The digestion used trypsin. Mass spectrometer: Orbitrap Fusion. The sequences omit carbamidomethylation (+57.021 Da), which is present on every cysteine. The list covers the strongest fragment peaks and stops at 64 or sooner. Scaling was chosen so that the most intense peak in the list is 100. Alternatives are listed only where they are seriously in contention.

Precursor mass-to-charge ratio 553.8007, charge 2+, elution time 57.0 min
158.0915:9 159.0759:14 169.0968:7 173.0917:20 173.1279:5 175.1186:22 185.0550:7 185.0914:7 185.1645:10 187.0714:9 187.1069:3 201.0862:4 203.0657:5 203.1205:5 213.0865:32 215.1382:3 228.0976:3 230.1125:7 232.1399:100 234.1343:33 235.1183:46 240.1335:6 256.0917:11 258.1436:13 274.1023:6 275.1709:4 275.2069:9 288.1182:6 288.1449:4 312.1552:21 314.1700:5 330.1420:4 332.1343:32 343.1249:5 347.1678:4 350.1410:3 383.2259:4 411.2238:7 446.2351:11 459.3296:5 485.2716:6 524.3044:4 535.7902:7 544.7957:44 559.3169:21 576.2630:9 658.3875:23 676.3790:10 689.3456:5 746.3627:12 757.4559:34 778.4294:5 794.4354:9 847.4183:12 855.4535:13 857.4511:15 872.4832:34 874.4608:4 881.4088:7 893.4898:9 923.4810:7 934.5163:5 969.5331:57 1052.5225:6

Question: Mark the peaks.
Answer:
232.1399,y2
969.5331,y9
235.1183,b2
544.7957,prec-H2O++
872.4832,y8
757.4559,y7
332.1343,b3-H2O
213.0865,PD internal
658.3875,y6
175.1186,y1
312.1552,PDV internal
559.3169,y5
857.4511,b8-H2O
855.4535,y8-NH3
446.2351,y4
158.0915,y1-NH3
185.0914,PD-CO internal
411.2238,PDVV internal
485.2716,y9++
314.1700,DVV internal
347.1678,y3
524.3044,PDVVL internal
330.1420,y3-NH3
350.1410,b3

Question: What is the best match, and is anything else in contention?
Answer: HPDVVLVDGR
Est. probability: 99%
Alternative assignments: none found
Probably mixed in: TADSASAEEGYDALKK [z=3] - b2 173.0917, y2 275.2069, b3 288.1182, y4 459.3296, y7 794.4354, y8 923.4810, y9 1052.5225